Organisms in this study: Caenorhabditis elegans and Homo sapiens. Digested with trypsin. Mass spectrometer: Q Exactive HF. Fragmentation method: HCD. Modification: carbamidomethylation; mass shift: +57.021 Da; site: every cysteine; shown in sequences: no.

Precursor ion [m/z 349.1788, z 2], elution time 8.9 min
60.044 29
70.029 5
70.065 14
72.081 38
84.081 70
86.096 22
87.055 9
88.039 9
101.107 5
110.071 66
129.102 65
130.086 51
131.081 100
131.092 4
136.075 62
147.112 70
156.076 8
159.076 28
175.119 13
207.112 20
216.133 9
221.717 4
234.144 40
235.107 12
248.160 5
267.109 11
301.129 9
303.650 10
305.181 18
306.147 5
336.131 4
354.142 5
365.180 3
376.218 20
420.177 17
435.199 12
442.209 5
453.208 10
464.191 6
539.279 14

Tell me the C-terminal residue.
Lysine, written K.

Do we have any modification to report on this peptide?
None.

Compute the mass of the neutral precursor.
By the relation M = (m/z − 1.00728) × 2, M is 696.343 Da.

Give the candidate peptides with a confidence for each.
SAYAASK (confidence 0.98)

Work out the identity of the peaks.
- 60.044: a1
- 84.081: Imm-K-NH3
- 101.107: Imm-K
- 129.102: y1-H2O
- 130.086: y1-NH3
- 131.081: a2
- 136.075: Imm-Y
- 147.112: y1
- 159.076: b2
- 207.112: internal AY-CO
- 216.133: y2-H2O
- 234.144: y2
- 235.107: internal AY
- 305.181: y3
- 376.218: y4
- 539.279: y5

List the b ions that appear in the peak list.
b2.

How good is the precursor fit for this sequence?
Taking 349.1794 as the calculated m/z, the error equals -1.7 ppm.

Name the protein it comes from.
Dehydrogenase/reductase SDR family member 7B (DHRS7B, Q6IAN0, Homo sapiens), residues 205 to 211.